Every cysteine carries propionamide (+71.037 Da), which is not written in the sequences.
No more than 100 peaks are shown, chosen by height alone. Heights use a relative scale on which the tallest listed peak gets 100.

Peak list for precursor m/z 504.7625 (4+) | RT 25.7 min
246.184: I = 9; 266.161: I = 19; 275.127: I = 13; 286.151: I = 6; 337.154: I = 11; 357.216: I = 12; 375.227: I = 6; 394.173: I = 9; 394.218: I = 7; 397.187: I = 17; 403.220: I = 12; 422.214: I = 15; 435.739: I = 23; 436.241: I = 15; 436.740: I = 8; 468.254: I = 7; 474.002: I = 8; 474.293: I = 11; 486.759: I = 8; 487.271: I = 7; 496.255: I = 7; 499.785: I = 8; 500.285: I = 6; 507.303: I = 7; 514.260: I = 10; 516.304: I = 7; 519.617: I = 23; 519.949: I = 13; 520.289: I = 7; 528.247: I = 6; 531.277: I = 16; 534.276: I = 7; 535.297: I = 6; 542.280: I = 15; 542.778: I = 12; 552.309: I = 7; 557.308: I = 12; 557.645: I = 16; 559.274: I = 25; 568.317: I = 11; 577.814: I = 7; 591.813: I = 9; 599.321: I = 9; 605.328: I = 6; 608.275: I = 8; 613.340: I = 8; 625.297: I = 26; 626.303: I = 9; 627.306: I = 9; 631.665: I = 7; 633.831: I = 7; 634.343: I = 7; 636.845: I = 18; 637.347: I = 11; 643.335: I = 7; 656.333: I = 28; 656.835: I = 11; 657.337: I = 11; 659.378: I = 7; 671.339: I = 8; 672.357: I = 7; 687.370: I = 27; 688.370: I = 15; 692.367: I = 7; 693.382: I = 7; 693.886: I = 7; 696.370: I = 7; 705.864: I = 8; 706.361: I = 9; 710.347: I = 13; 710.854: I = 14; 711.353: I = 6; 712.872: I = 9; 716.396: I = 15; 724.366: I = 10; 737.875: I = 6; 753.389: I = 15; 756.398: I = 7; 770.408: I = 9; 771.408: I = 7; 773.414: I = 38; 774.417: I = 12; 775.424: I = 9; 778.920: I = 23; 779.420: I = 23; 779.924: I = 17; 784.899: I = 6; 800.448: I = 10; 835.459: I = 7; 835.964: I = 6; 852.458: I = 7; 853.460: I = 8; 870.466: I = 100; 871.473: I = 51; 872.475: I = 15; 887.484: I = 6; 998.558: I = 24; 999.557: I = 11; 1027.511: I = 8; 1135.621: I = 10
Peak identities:
246.184	y2
375.227	y3
474.293	y4
659.378	y6
716.396	y7
773.414	y8
870.466	y9
435.739	y9²⁺
998.558	y10
499.785	y10²⁺
1135.621	y11
568.317	y11²⁺
636.845	y12²⁺
693.382	y13²⁺
778.920	y15²⁺
519.617	y15³⁺
835.459	y16²⁺
557.308	y16³⁺
605.328	y18³⁺
357.216	y3-H2O
756.398	y8-NH3
852.458	y9-H2O
853.460	y9-NH3
770.408	y15-NH3²⁺
403.220	internal HHK
422.214	internal GNIH
496.255	internal PGGGQV
516.304	internal IHHK
436.241	y9²⁺ 13C
436.740	y9²⁺ 13C2
500.285	y10²⁺ 13C
519.949	y15³⁺ 13C
557.645	y16³⁺ 13C
637.347	y12²⁺ 13C
693.886	y13²⁺ 13C
774.417	y8 13C
775.424	y8 13C2
779.420	y15²⁺ 13C
779.924	y15²⁺ 13C2
835.964	y16²⁺ 13C
871.473	y9 13C
872.475	y9 13C2
999.557	y10 13C
First choice: [Formyl]-CGSLGNIHHKPGGGQVEVK (0.50); CGS[Formyl]LGNIHHKPGGGQVEVK (0.30)
These differ only in where the modification sits.
Organism: Homo sapiens

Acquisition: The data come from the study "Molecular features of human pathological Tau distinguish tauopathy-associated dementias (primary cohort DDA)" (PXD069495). This sample is of Homo sapiens origin. Sample details: material: cerebral cortex; clinical group: Alzheimer disease; extract: sarkosyl-insoluble fraction. The sample was digested using trypsin. Instrument used: timsTOF Pro.